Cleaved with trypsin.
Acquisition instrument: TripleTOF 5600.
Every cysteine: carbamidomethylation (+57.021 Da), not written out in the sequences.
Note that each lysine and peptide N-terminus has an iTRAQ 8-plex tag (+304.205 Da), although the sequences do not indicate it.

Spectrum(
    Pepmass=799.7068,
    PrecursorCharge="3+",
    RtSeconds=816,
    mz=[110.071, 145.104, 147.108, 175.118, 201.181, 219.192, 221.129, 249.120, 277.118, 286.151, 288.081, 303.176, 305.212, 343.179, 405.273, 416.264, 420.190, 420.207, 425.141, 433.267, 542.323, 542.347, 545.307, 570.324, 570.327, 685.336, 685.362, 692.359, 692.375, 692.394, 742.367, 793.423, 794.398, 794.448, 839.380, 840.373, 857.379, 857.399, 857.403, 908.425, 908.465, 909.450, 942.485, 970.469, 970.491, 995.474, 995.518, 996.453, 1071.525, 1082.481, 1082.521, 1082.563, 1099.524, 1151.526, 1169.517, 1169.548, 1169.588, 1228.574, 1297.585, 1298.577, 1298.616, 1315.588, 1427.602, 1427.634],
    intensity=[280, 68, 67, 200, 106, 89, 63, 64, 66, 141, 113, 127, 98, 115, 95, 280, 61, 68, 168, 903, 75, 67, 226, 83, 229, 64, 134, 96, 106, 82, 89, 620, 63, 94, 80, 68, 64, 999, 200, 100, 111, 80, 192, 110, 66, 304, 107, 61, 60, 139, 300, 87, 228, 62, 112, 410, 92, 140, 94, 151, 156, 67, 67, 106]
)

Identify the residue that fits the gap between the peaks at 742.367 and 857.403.
The match is aspartate (D): gap 115.036, residue mass 115.027.

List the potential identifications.
1. QHN(+0.98)GDIEESSSDTFEIQR (secure, 99%)

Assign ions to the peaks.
{"433.27": "b_1", "793.42": "y_6", "1169.55": "y_10", "995.47": "y_8", "1082.52": "y_9", "110.07": "imm. H", "416.26": "y_3", "570.33": "b_2", "1099.52": "b_7", "545.31": "y_4", "175.12": "y_1", "857.40": "b_5", "425.14": "internal-HN(+0.98)GD", "1298.58": "y_11", "286.15": "y_2-NH3", "1228.57": "b_8", "685.36": "b_3", "303.18": "y_2", "343.18": "b_3++", "288.08": "internal-N(+0.98)GD", "908.47": "y_7", "1427.63": "y_12", "692.38": "y_5", "305.21": "tag ion", "405.27": "a_1", "1297.59": "b_9-H2O", "742.37": "b_4", "839.38": "b_5-H2O", "840.37": "b_5-NH3", "420.21": "b_5-H2O++", "1315.59": "b_9", "277.12": "internal-FE", "970.49": "b_6", "249.12": "internal-TF", "221.13": "internal-TF-CO", "1151.53": "y_10-H2O"}

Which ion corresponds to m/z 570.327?
The ion at m/z 570.327 is b_2, corresponding to the first 2 residues (QH), charge 1+.

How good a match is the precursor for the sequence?
Theoretical m/z = 799.7084, thus error = -2.0 ppm.

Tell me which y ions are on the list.
y1, y2, y3, y4, y5, y6, y7, y8, y9, y10, y11 and y12.

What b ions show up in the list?
b1, b2, b3, b4, b5, b6, b7, b8 and b9.